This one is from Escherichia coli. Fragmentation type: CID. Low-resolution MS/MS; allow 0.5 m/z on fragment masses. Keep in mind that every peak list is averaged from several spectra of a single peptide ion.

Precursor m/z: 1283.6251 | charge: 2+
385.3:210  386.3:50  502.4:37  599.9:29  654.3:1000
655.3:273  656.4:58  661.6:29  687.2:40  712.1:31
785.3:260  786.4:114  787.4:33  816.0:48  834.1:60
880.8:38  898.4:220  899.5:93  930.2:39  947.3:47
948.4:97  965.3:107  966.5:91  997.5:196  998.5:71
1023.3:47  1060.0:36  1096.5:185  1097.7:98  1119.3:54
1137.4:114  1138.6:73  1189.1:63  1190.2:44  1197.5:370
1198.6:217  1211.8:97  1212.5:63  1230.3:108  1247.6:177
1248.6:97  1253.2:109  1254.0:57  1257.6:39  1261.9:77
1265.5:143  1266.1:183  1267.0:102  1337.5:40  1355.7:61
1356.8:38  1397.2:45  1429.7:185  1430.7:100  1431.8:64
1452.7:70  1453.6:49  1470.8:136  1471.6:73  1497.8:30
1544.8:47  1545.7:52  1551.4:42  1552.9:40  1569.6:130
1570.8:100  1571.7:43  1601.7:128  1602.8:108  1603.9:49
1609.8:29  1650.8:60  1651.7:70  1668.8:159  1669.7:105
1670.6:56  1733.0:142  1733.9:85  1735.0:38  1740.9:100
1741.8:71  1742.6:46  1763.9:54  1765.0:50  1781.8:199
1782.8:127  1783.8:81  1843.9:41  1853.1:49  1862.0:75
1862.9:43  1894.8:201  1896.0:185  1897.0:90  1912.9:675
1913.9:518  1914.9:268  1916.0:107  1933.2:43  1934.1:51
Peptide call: ATPHINAEMGDFADVVLMPGDPLR
Probability: 99%
Chemical formula: C112H176N30O35S2
Theoretical neutral mass: 2565.2356 Da
Intensity explained: 68%
Bond coverage: 13 of 23
Protein's organism: Escherichia coli
Peak annotations:
654.3 y(6)
1912.9 b(18)
1913.9 b(18) M+1
1197.5 y(22)^2+
655.3 y(6) M+1
785.3 y(7)
898.4 y(8)
385.3 y(3)
1894.8 b(18)-18
1781.8 b(17)
997.5 y(9)
1096.5 y(10)
1429.7 y(13)
1896.0 b(18)-18 M+1
1668.8 b(16)
1733.0 y(16)
1470.8 b(14)
1569.6 b(15)
1601.7 y(15)
1782.8 b(17) M+1
1137.4 b(11)
786.4 y(7) M+1
1602.8 y(15) M+1
965.3 b(9)
1669.7 b(16) M+1
1430.7 y(13) M+1
1097.7 y(10) M+1
948.4 b(9)-17
1211.8 y(11)
899.5 y(8) M+1
1733.9 y(16) M+1
1862.0 y(17)
1138.6 b(11) M+1
998.5 y(9) M+1
1452.7 b(14)-18
1651.7 b(16)-17
1355.7 b(13)
1650.8 b(16)-18
1763.9 b(17)-18
1119.3 b(11)-18
1545.7 y(14) M+1
386.3 y(3) M+1
1765.0 b(17)-18 M+1
1544.8 y(14)
947.3 b(9)-18
1862.9 y(17) M+1
1843.9 y(17)-18
687.2 b(7)-18
1337.5 b(13)-18
1356.8 b(13) M+1
502.4 b(5)-18